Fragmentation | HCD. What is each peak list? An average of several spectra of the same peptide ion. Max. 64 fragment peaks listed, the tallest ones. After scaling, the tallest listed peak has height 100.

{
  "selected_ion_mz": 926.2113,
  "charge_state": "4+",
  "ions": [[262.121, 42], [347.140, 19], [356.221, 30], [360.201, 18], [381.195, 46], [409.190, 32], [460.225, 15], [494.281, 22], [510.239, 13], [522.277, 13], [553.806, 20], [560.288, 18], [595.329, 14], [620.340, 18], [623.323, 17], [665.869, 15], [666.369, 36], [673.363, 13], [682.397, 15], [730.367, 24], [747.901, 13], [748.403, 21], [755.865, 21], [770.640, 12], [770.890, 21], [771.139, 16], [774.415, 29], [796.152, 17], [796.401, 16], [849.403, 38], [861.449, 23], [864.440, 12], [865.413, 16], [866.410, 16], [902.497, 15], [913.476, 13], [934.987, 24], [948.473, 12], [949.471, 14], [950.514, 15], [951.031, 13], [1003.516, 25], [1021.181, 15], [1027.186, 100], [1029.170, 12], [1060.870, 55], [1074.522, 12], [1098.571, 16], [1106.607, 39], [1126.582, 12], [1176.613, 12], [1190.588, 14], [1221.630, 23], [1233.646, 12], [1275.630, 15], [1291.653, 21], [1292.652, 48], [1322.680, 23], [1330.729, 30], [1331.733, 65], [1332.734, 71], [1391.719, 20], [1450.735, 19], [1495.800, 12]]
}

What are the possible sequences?
GFGFITPEDGSKDVFVHFSAIQTN[Deamidated]GFKTLAEGQR 99%

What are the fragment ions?
b3 262.121
y3 360.201
a4 381.195
b4 409.190
a5 494.281
b5 522.277
y10^2 553.806
y5 560.288
a6 595.329
b6 623.323
y6 673.363
y7 774.415
y16^2 861.449
y8 902.497
y25^3 913.476
y17^2 934.987
y18^2 1003.516
y28^3 1027.186
y29^3 1060.870
y30^3 1098.571
y10 1106.607
b21^2 1126.582
b22^2 1190.588
y11 1221.630
y22^2 1233.646
y12 1322.680